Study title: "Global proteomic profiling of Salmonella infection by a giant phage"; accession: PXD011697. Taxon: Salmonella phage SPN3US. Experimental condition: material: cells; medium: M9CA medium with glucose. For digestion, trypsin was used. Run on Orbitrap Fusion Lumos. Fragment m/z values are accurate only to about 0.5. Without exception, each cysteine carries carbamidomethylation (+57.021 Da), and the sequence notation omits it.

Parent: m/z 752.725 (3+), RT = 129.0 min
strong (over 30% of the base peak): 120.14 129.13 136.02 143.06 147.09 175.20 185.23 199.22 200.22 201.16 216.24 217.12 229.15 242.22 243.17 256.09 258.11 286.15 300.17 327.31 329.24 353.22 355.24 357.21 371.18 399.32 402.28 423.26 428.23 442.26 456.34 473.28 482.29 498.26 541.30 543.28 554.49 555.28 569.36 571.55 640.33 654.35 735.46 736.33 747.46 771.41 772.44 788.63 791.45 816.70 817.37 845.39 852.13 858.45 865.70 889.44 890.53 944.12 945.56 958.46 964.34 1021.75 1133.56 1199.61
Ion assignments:
y1 147.09
y3 423.26
y7 889.44
y9 1133.56
b2 229.15
b3 300.17
b4 371.18
b6 555.28
b10^2+ 456.34
b16^2+ 791.45
y1-H2O 129.13
imm(F) 120.14
Call: LDAALAAADVLVMLVDHDEFK - strong
Chemical formula: C101H162N24O32S
Backbone bonds with an ion: 10 of 20
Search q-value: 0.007
Neutral mass: 2255.153 Da
Stretches of unproven order: L1-D2, L5-A6, A7-V10, L11-V12, M13-L14, V15-D16, H17-D18, E19-F20